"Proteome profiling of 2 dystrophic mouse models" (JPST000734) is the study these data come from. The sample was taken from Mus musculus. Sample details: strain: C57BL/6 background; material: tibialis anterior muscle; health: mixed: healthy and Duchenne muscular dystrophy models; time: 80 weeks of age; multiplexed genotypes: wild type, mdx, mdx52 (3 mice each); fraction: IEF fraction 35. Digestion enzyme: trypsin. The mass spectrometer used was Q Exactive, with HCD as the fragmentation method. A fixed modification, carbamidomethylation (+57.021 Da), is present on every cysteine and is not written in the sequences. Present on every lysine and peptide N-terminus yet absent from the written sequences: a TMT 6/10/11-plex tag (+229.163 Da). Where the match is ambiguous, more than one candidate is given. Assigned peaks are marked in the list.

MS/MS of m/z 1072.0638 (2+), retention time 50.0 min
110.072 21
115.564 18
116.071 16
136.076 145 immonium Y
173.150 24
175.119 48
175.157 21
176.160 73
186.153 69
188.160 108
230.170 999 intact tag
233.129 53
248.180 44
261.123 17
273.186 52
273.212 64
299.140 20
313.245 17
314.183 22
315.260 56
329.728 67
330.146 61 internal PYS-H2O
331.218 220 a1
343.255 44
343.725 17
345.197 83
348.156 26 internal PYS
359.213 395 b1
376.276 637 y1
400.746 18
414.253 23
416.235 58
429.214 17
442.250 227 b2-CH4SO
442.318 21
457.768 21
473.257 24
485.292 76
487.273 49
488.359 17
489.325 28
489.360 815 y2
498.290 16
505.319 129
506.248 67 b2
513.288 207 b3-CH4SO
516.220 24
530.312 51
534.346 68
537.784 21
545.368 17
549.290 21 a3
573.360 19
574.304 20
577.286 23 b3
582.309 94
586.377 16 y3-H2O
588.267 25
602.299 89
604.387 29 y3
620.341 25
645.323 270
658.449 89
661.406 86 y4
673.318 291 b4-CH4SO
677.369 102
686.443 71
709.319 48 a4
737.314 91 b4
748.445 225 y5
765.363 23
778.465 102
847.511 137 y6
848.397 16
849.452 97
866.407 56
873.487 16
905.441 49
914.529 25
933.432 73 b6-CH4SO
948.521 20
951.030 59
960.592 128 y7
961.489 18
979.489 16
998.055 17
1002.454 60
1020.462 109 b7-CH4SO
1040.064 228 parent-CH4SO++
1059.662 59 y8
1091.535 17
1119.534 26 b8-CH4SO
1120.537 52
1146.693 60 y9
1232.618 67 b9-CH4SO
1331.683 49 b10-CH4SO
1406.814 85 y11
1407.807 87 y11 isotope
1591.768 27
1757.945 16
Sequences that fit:
1. EM(ox)ACPYSVLVSGDIK (prob. 99%)
PTMs: oxidation on M2
Theoretical neutral mass: 2142.1107 Da
Mass error: +1.1 ppm
Share of listed intensity explained: 65%
Cleavages seen: 13 of 14
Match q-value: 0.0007
Source protein: Protein FAM98B (Fam98b, Q80VD1)
Position in protein: 90-104
Species: Mus musculus
Order not fixed by the main ion series: P5-Y6
Further peaks fit a co-eluting peptide: DAGEYTITATNPFGTK, charge 2, m/z 1072.57; its peaks: 416.235 (b2); 473.257 (b3); 534.346 (y3); 602.299 (b4); 765.363 (b5); 778.465 (y5); 866.407 (b6); 979.489 (b7)